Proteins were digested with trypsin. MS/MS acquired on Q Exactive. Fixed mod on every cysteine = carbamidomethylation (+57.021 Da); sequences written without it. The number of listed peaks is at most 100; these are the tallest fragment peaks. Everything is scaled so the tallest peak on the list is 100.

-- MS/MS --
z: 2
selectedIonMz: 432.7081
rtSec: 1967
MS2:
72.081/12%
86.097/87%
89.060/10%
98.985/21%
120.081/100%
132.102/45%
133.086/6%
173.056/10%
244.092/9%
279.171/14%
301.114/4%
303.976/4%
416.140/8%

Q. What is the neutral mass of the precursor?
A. 863.402 Da, found by subtracting 1.00728 from the m/z and multiplying the difference by 2.

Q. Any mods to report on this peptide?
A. The answer is no.

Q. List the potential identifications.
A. DGAGDVAFI
Certainty: 0.99
Other candidates: nothing close

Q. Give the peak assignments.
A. y(1) +I at 132.102 | y(2) +F at 279.171 | b(2) +DG at 173.056 | b(3) +A at 244.092 | b(4) +G at 301.114 | b(5) +D at 416.140 | V immonium at 72.081 | L/I immonium at 86.097 | F immonium at 120.081